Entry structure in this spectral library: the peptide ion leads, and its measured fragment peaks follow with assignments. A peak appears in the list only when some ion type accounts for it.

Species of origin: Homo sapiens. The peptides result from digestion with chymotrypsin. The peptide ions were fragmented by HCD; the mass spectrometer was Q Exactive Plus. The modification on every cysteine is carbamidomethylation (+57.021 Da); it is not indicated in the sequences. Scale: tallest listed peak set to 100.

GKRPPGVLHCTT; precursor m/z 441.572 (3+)
102.055|7 (y1-H2O)
110.071|71 (immonium H)
120.066|29 (y1)
133.043|38 (immonium C(cam))
186.123|8 (b2)
203.102|13 (y2-H2O)
220.143|5 (b4++)
221.113|13 (y2)
342.223|7 (b3)
346.713|7 (b7++)
381.143|7 (y3)
403.258|15 (b8++)
471.785|100 (b9++)
518.202|5 (y4)
551.799|20 (b10++)
593.353|11 (b6)
602.323|6 (b11++)
631.285|5 (y5)
692.421|10 (b7)
777.506|9 (a8)
787.372|5 (y7)
805.502|28 (b8)
Conf.: confident

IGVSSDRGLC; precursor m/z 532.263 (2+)
133.043|4 (immonium C(cam))
143.118|6 (a2)
171.113|34 (b2)
179.049|21 (y1)
244.129|4 (int. GVS)
270.182|5 (b3)
505.260|6 (y4)
523.252|9 (prec-H2O++)
620.280|5 (y5)
707.312|28 (y6)
772.386|4 (b8)
794.345|100 (y7)
857.482|7 (a9)
885.487|6 (b9)
893.413|19 (y8)
950.435|74 (y9)
Conf.: confident

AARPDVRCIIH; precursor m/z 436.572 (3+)
110.071|73 (immonium H)
112.087|2 (immonium R-NH3)
115.087|8 (a2)
133.043|3 (immonium C(cam))
143.081|7 (b2)
156.077|100 (y1)
251.150|16 (y2-H2O)
269.161|6 (y2)
282.156|4 (b3-NH3)
299.182|8 (b3)
383.719|7 (b7++)
390.713|2 (y6-NH3++)
399.226|67 (y6++)
416.207|3 (int. VRC)
463.734|16 (b8++)
505.265|3 (y8++)
511.261|95 (b5)
520.277|32 (b9++)
529.292|12 (int. VRCI)
542.274|2 (y4)
576.818|26 (b10++)
Conf.: confident

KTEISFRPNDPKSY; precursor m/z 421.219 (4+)
120.081|65 (immonium F)
136.076|50 (immonium Y)
182.081|20 (y1)
212.139|15 (b2-H2O)
213.123|18 (b2-NH3)
230.149|15 (b2)
247.634|14 (y4++)
269.113|21 (y2)
313.186|26 (int. PKS)
327.130|15 (int. PND)
341.182|21 (b3-H2O)
359.193|64 (b3)
391.208|18 (int. SFR)
397.208|18 (y3)
444.279|12 (a4)
454.267|14 (b4-H2O)
472.278|35 (b4)
476.248|14 (y4-H2O)
483.231|16 (int. RPND)
494.261|100 (y4)
537.289|22 (b9++)
562.276|15 (y9++)
605.795|22 (y10++)
Conf.: confident

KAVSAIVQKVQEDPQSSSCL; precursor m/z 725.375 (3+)
101.071|11 (immonium Q)
132.102|25 (y1)
133.043|69 (immonium C(cam))
213.087|7 (int. DP)
226.118|37 (int. PQ)
228.134|6 (int. VQ)
248.069|35 (int. SC)
274.121|24 (y2-H2O)
292.132|100 (y2)
295.140|12 (int. PQS-H2O)
299.206|13 (b3)
313.149|13 (int. PQS)
373.135|6 (int. QED)
379.164|20 (y3)
457.276|16 (b5)
512.825|9 (b10++)
553.224|7 (y5)
570.366|39 (b6)
576.855|6 (b11++)
641.375|8 (b12++)
669.429|26 (b7)
698.892|84 (b13++)
747.417|9 (b14++)
778.336|13 (y7)
797.486|22 (b8)
802.938|7 (b15-NH3++)
811.447|39 (b15++)
845.956|13 (b16-H2O++)
846.457|17 (b16-NH3++)
854.962|16 (b16++)
889.476|6 (b17-H2O++)
889.975|9 (b17-NH3++)
898.481|8 (b17++)
932.989|12 (b18-H2O++)
933.486|15 (b18-NH3++)
941.996|7 (b18++)
942.495|10 (b18++ isotope)
1024.660|6 (b10)
1396.781|16 (b13)
Conf.: confident